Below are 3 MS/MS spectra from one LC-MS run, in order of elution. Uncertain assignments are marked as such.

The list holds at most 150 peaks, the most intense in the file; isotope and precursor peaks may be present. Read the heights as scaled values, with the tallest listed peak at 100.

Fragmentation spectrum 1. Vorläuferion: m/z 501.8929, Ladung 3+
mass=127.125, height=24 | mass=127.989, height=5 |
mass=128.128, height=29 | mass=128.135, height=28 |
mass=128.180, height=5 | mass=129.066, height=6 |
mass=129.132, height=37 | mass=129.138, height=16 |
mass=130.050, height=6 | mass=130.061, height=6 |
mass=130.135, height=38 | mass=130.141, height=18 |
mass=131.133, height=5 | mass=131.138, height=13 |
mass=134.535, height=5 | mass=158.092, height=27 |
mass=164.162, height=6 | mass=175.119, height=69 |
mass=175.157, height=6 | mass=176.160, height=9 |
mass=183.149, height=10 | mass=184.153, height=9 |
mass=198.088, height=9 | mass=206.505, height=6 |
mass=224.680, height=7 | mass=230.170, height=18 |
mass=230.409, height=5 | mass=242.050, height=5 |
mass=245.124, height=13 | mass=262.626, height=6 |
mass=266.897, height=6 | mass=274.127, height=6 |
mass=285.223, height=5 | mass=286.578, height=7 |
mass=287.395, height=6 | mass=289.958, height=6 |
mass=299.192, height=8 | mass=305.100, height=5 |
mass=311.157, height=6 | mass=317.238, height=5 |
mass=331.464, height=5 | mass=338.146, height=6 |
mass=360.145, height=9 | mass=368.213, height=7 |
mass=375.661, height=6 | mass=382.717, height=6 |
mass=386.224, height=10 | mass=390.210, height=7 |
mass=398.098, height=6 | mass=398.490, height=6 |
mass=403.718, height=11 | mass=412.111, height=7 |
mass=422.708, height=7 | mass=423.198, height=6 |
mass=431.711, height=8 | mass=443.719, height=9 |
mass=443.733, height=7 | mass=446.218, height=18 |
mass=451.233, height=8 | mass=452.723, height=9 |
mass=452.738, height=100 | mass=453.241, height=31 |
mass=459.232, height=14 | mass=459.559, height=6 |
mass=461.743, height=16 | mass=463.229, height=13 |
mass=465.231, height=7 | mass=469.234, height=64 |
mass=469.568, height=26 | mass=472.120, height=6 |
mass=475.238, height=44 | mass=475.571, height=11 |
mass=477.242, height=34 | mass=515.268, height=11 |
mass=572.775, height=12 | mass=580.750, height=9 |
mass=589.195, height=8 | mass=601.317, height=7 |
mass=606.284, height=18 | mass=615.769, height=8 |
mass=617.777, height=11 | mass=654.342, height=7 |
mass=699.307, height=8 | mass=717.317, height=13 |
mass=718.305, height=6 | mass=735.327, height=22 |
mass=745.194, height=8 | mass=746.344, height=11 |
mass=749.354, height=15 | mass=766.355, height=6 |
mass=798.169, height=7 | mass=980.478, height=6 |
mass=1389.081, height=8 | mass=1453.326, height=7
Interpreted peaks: 175.119 is y1 +R; 390.210 is y3 +QS; 477.242 is y4 +S; 606.284 is y5 +E; 735.327 is y6 +E; 446.218 is y7 2+ +R; 158.092 is y1-NH3; 245.124 is y2-NH3; 459.232 is y4-H2O; 717.317 is y6-H2O; 718.305 is y6-NH3; 386.224 is b2-H3PO4; 515.268 is b3-H3PO4; 465.231 is b6-H3PO4 2+; 572.775 is b8-H3PO4 2+; 469.234 is parent-H3PO4 3+; 230.170 is intact tag; 127.125 is reporter ion; 128.128 is reporter ion; 128.135 is reporter ion; 129.132 is reporter ion; 129.138 is reporter ion; 130.135 is reporter ion; 130.141 is reporter ion; 131.133 is reporter ion; 131.138 is reporter ion; 469.568 is parent-H3PO4 3+ 13C
Peptide: [+229.1629]-S[+79.9663]SEREESQSR 0.65; alternatively [+229.1629]-SS[+79.9663]EREESQSR 0.35
The fragments leave the site open.

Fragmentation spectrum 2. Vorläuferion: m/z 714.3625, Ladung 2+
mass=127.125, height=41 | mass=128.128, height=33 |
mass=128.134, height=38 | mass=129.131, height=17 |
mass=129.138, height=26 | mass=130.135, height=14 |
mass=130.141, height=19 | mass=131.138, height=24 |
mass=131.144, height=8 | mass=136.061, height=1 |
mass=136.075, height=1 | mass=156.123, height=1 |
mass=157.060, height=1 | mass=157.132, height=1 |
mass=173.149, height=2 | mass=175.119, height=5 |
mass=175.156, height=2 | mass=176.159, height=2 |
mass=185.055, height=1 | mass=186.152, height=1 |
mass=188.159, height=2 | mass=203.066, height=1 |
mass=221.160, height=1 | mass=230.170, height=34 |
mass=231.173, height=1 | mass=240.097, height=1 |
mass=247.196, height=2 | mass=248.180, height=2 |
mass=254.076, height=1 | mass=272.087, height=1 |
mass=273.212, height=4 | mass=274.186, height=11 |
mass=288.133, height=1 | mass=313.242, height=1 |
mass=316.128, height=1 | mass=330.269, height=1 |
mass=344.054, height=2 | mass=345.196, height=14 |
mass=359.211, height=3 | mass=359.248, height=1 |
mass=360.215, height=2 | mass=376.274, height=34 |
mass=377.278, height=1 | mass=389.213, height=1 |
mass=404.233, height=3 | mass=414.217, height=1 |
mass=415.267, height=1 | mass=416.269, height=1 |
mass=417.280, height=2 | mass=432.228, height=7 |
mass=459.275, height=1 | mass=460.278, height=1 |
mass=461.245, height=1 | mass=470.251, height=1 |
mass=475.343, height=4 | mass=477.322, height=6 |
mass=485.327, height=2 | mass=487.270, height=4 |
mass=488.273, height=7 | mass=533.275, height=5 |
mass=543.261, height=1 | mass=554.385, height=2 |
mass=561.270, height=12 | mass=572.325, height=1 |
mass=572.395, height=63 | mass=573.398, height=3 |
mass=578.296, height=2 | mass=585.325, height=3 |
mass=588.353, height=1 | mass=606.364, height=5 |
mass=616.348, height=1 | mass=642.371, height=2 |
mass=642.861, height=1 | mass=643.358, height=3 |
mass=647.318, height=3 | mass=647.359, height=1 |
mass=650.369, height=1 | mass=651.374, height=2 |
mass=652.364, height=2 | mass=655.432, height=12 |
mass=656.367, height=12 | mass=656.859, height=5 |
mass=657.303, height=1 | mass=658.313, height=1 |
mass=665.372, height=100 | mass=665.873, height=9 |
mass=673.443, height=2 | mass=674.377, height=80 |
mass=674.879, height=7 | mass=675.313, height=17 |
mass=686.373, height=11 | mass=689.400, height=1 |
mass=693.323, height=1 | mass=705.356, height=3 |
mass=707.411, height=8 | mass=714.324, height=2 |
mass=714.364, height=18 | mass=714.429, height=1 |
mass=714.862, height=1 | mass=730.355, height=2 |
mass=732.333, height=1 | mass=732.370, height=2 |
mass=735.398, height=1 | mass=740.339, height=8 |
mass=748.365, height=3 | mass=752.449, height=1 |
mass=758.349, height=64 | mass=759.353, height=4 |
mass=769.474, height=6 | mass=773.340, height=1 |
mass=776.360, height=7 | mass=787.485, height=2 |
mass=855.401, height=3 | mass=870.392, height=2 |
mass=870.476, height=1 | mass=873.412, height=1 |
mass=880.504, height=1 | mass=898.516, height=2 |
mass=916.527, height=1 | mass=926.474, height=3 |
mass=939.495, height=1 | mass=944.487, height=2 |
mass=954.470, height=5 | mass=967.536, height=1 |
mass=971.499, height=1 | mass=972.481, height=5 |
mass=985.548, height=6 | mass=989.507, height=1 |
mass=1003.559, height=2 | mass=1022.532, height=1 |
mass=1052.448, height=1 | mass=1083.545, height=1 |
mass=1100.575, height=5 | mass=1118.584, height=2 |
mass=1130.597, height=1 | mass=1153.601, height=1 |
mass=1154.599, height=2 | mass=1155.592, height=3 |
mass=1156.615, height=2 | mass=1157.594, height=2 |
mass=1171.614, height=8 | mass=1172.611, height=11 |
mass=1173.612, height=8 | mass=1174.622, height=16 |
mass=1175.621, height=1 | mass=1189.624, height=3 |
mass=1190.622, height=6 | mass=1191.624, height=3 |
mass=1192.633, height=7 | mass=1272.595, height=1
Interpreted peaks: 376.274 is y1 +K[+229.1629]; 475.343 is y2 +V; 572.395 is y3 +P; 345.196 is b1 +[+229.1629]-D; 432.228 is b2 +S; 561.270 is b3 +E; 675.313 is b4 +N; 1052.448 is b7 +T[+79.9663]PV; 359.248 is y1-NH3; 554.385 is y3-H2O; 655.432 is y4-H3PO4; 735.398 is y4-H2O; 769.474 is y5-H3PO4; 898.516 is y6-H3PO4; 985.548 is y7-H3PO4; 414.217 is b2-H2O; 543.261 is b3-H2O; 657.303 is b4-H2O; 758.349 is b5-H3PO4; 855.401 is b6-H3PO4; 954.470 is b7-H3PO4; 404.233 is a2; 533.275 is a3; 647.318 is a4; 665.372 is parent-H3PO4 2+; 705.356 is parent-H2O 2+; 714.364 is parent 2+; 230.170 is intact tag; 127.125 is reporter ion; 128.128 is reporter ion; 128.134 is reporter ion; 129.131 is reporter ion; 129.138 is reporter ion; 130.135 is reporter ion; 130.141 is reporter ion; 131.138 is reporter ion; 131.144 is reporter ion; 231.173 is intact tag 13C; 377.278 is y1 13C; 573.398 is y3 13C; 665.873 is parent-H3PO4 2+ 13C; 714.862 is parent 2+ 13C; 759.353 is b5-H3PO4 13C
Peptide: [+229.1629]-DSENT[+79.9663]PVK[+229.1629] 0.99

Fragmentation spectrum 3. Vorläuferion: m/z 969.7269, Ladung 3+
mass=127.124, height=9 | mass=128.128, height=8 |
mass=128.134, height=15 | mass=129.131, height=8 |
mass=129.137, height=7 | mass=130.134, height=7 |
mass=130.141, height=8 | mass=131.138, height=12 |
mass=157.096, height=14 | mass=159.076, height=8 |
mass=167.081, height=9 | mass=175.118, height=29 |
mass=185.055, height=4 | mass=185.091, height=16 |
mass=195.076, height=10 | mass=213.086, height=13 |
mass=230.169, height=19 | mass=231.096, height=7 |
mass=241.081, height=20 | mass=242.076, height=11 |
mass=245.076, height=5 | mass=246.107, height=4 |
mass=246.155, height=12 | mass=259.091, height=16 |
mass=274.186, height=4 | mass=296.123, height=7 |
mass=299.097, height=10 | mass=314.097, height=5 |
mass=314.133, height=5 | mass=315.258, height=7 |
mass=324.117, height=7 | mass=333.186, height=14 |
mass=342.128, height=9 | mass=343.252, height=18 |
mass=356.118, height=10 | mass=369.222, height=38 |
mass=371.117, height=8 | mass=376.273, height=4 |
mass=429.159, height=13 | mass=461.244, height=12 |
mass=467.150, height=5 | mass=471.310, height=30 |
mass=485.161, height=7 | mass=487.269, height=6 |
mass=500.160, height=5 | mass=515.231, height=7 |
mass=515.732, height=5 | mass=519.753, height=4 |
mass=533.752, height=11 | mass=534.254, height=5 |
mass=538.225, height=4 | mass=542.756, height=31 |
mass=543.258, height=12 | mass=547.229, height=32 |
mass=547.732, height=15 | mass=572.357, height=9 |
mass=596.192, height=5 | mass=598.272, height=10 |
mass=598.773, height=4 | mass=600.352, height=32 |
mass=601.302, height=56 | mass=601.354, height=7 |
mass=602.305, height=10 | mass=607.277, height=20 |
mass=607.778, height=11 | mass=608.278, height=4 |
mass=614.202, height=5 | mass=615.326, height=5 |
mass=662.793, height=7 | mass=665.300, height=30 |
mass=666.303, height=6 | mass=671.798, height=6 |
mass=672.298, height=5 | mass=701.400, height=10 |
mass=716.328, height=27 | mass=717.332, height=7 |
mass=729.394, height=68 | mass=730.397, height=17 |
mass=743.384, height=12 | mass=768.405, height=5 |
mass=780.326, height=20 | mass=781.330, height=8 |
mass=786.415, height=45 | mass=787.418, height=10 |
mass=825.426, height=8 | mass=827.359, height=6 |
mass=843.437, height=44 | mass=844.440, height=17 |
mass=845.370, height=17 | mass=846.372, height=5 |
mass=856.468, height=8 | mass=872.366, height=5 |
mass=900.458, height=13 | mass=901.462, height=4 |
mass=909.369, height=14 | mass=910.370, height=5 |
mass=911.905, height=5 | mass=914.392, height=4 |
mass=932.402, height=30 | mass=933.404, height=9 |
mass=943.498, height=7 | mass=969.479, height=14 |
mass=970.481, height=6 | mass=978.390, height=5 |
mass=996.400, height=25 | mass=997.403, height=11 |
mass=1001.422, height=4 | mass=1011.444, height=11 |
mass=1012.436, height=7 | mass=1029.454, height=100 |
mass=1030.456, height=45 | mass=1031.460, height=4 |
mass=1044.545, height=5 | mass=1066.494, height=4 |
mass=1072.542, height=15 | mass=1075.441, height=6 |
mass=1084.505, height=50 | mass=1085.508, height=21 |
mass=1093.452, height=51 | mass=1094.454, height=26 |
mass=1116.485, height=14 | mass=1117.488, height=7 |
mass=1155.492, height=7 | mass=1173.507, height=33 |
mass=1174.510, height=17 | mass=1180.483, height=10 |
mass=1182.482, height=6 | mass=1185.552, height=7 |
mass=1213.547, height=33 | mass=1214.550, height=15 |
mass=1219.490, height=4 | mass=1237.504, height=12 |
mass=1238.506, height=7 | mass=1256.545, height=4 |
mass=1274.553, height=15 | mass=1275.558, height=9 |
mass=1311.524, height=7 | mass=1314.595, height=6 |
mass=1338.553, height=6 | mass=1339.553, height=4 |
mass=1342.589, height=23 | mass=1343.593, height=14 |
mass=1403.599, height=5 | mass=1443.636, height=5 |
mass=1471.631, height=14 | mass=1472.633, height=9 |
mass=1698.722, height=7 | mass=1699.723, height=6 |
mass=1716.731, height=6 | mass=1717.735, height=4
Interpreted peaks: 175.118 is y1 +R; 246.155 is y2 +A; 333.186 is y3 +S; 461.244 is y4 +Q; 665.300 is y6 +GM[+15.9949]; 780.326 is y7 +D; 909.369 is y8 +E; 996.400 is y9 +S; 1093.452 is y10 +P; 547.229 is y10 2+; 1180.483 is y11 +S; 1237.504 is y12 +G; 1338.553 is y13 +T; 343.252 is b1 +[+229.1629]-L; 471.310 is b2 +Q; 600.352 is b3 +E; 729.394 is b4 +E; 786.415 is b5 +G; 843.437 is b6 +G; 900.458 is b7 +G; 1182.482 is b9 +S[+79.9663]D; 1311.524 is b10 +E; 601.302 is y6-CH4SO; 716.328 is y7-CH4SO; 845.370 is y8-CH4SO; 932.402 is y9-CH4SO; 978.390 is y9-H2O; 1029.454 is y10-CH4SO; 1075.441 is y10-H2O; 515.231 is y10-CH4SO 2+; 538.225 is y10-H2O 2+; 1116.485 is y11-CH4SO; 1173.507 is y12-CH4SO; 1219.490 is y12-H2O; 1274.553 is y13-CH4SO; 1403.599 is y14-CH4SO; 768.405 is b5-H2O; 825.426 is b6-H2O; 1084.505 is b9-H3PO4; 1213.547 is b10-H3PO4; 1342.589 is b11-H3PO4; 1471.631 is b12-H3PO4; 1716.731 is b15-H3PO4; 315.258 is a1; 572.357 is a3; 701.400 is a4; 157.096 is SP-CO internal; 159.076 is TG internal; 167.081 is SP-H2O internal; 185.091 is SP internal; 213.086 is ET-H2O internal; 231.096 is ET internal; 241.081 is EE-H2O internal; 245.076 is DE internal; 246.107 is TGS internal; 259.091 is EE internal; 296.123 is PSE-H2O internal; 314.133 is PSE internal; 429.159 is PSED internal; 230.169 is intact tag; 127.124 is reporter ion; 128.128 is reporter ion; 128.134 is reporter ion; 129.131 is reporter ion; 129.137 is reporter ion; 130.134 is reporter ion; 130.141 is reporter ion; 131.138 is reporter ion; 515.732 is y10-CH4SO 2+ 13C; 547.732 is y10 2+ 13C; 601.354 is b3 13C; 602.305 is y6-CH4SO 13C; 666.303 is y6 13C; 717.332 is y7-CH4SO 13C; 730.397 is b4 13C; 781.330 is y7 13C; 787.418 is b5 13C; 844.440 is b6 13C; 846.372 is y8-CH4SO 13C; 901.462 is b7 13C; 910.370 is y8 13C; 933.404 is y9-CH4SO 13C; 997.403 is y9 13C; 1030.456 is y10-CH4SO 13C; 1031.460 is y10-CH4SO 13C2; 1085.508 is b9-H3PO4 13C; 1094.454 is y10 13C; 1117.488 is y11-CH4SO 13C; 1174.510 is y12-CH4SO 13C; 1214.550 is b10-H3PO4 13C; 1238.506 is y12 13C; 1275.558 is y13-CH4SO 13C; 1339.553 is y13 13C; 1343.593 is b11-H3PO4 13C; 1472.633 is b12-H3PO4 13C; 1717.735 is b15-H3PO4 13C
Peptide: [+229.1629]-LQEEGGGS[+79.9663]DEEETGSPSEDGM[+15.9949]QSAR 0.99

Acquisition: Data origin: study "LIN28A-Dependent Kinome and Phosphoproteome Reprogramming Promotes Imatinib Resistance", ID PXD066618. Biological source: Homo sapiens. The study compares the proteome and phosphoproteome of the K562 chronic myeloid leukemia cell line with an imatinib-resistant derivative (ImR), cultured with or without imatinib, to find mediators of tyrosine kinase inhibitor resistance. Further TMT plexes compare ImR cells with LIN28A shRNA knockdown against scrambled control, and K562 cells overexpressing LIN28A against empty vector. Each run is a high-pH fraction of one multiplexed TMT-11plex pool, so conditions are mixed within each run. Experimental condition: material: cells; medium: IMDM with GlutaMAX and 10% fetal bovine serum; extract: pSer/pThr phosphopeptides (Ti4+-IMAC). Proteolysis was carried out with trypsin. The measurements used Q Exactive Plus as the mass spectrometer and HCD for fragmentation.